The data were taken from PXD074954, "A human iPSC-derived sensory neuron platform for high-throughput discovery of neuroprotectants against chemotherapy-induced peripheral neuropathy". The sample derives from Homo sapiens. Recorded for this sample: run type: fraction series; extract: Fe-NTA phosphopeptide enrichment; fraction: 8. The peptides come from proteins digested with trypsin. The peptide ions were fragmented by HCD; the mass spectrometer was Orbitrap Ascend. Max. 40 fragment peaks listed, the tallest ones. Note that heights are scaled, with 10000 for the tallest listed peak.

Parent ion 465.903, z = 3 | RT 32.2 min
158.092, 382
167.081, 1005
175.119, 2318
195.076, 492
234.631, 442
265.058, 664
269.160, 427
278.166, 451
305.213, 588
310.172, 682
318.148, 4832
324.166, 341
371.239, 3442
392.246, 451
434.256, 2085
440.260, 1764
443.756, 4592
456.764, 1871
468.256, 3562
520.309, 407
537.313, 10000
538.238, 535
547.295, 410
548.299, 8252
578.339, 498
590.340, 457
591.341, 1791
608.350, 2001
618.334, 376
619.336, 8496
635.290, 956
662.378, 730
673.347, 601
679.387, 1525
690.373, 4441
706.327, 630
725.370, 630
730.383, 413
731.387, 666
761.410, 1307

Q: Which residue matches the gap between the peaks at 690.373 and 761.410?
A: That is a gap of 71.037, so it matches alanine (A) (residue mass 71.037).

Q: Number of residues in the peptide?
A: 10 residues.

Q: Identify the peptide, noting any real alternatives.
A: [TMTpro]-ENAAAPS[Phospho]PVR 99%

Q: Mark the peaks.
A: 158.092 y1-NH3; 175.119 y1; 265.058 internal-PS[Phospho]; 269.160 y5-H3PO4++; 305.213 tag ion; 318.148 y5++; 371.239 y3; 434.256 b1; 440.260 y4-H3PO4; 520.309 a2; 537.313 y5-H3PO4; 538.238 y4; 548.299 b2; 591.341 a3; 608.350 y6-H3PO4; 619.336 b3; 635.290 y5; 662.378 a4; 673.347 b4-NH3; 679.387 y7-H3PO4; 690.373 b4; 706.327 y6; 761.410 b5

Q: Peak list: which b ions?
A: b1, b2, b3, b4 and b5.